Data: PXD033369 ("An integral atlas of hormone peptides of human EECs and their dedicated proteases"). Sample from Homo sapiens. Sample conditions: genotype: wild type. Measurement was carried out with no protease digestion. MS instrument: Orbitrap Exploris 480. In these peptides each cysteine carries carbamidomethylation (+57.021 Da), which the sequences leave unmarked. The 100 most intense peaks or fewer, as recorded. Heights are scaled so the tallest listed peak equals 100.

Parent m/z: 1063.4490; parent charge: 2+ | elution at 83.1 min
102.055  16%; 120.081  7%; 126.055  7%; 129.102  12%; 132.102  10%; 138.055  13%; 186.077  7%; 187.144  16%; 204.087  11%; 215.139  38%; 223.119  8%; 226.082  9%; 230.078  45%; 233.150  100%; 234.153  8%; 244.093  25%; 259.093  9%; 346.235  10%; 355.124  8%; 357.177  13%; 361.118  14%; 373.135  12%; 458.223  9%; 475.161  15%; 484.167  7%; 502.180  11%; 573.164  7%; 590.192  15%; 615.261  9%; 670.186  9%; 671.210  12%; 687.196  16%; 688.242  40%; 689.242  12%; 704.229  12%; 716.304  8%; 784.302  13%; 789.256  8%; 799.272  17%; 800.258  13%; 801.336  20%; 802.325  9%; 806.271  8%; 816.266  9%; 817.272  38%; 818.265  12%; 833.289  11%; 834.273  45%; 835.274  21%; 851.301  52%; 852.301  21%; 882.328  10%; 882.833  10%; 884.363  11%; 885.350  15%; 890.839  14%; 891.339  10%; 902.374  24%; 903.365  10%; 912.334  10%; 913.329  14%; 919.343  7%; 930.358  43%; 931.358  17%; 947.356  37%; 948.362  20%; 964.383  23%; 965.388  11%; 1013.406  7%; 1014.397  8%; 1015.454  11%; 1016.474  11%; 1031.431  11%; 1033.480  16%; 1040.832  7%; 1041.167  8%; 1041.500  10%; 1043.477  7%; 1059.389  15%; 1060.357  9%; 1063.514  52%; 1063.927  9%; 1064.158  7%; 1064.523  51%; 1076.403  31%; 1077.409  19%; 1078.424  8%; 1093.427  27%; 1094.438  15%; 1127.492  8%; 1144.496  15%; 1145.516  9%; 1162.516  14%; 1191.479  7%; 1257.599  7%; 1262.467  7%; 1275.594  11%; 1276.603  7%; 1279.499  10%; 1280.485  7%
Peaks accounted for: E immonium = 102.06, F immonium = 120.08, y1 = 132.10, y2-H2O = 215.14, internal-EN-H2O = 226.08, b2 = 230.08, y2 = 233.15, y2 iso1 = 234.15, internal-EN = 244.09, internal-EE = 259.09, y3 = 346.24, internal-EEN-H2O = 355.12, internal-NEL = 357.18, b3 = 361.12, internal-EEN = 373.14, internal-NELT = 458.22, b4 = 475.16, internal-EEEN = 502.18, b5-NH3 = 573.16, b5 = 590.19, b6-NH3 = 687.20, b6 = 704.23, b7-H2O = 833.29, b7-NH3 = 834.27, b7-NH3 iso1 = 835.27, b7 = 851.30, b7 iso1 = 852.30, b8-NH3 = 947.36, b8-NH3 iso1 = 948.36, b8 = 964.38, b8 iso1 = 965.39, y9-H2O = 1015.45, y9 = 1033.48, b9-NH3 = 1076.40, b9-NH3 iso1 = 1077.41, b9 = 1093.43, b9 iso1 = 1094.44, y10-H2O = 1144.50, y10 = 1162.52, y11-H2O = 1257.60, b11-NH3 = 1262.47, y11 = 1275.59, y11 iso1 = 1276.60, b11 = 1279.50
Proposed peptide: DNMNDNFLEGEEENELTL - 0.99
PTMs: none
Elemental formula: C87H132N22O38S
Theoretical neutral mass: 2124.8794 Da
Mass error: +1.9 ppm
Matched intensity: 52%
Observed mass: 2124.883 Da
Stretches of unproven order: D1-N2, G10-E11, E12-E15